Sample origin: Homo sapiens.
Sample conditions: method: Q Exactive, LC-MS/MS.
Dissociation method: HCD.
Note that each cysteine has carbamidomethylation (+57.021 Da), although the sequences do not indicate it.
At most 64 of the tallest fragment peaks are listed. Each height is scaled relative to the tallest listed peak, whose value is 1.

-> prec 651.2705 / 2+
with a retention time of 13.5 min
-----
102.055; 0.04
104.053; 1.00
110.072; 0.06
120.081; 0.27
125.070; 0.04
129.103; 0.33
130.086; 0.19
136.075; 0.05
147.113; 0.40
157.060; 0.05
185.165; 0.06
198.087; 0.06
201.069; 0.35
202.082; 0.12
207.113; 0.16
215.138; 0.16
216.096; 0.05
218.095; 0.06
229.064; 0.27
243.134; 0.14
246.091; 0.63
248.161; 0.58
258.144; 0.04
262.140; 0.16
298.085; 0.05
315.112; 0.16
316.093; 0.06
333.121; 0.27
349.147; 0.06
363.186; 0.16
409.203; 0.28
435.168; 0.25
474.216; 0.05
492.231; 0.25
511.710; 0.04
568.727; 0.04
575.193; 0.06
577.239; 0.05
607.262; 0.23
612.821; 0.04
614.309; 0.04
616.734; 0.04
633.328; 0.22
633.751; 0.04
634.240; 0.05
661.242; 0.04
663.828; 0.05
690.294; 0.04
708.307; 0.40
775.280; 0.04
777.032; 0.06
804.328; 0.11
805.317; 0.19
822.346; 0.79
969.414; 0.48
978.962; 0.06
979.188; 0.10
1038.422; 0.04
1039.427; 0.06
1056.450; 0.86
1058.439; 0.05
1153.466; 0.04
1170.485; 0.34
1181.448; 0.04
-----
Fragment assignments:
ion	m/z
y1	147.11
y2	248.16
y3	363.19
y4	492.23
y5	607.26
y6	708.31
y7	822.35
y8	969.41
y9	1056.45
y10	1170.49
b2	246.09
b3	333.12
y1-H2O	129.10
y1-NH3	130.09
y4-H2O	474.22
y6-H2O	690.29
y7-H2O	804.33
y7-NH3	805.32
y9-NH3	1039.43
y10-NH3	1153.47
y10-NH3²⁺	577.24
b2-NH3	229.06
b3-H2O	315.11
b3-NH3	316.09
a2	218.10
internal-NT-H2O	198.09
internal-NS	202.08
internal-NT	216.10
imm(E)	102.06
imm(M)	104.05
imm(F)	120.08
Match: MNSFNTDEDTK 0.99
Calculated mass: 1300.5241 Da
Error: +1.8 ppm
Share of listed intensity explained: 74%
Bonds covered: 10 of 10
Source protein: UTP--glucose-1-phosphate uridylyltransferase (UGP2, Q16851)
Residues: 162-172
Protein's organism: Homo sapiens
Order not fixed by the main ion series: none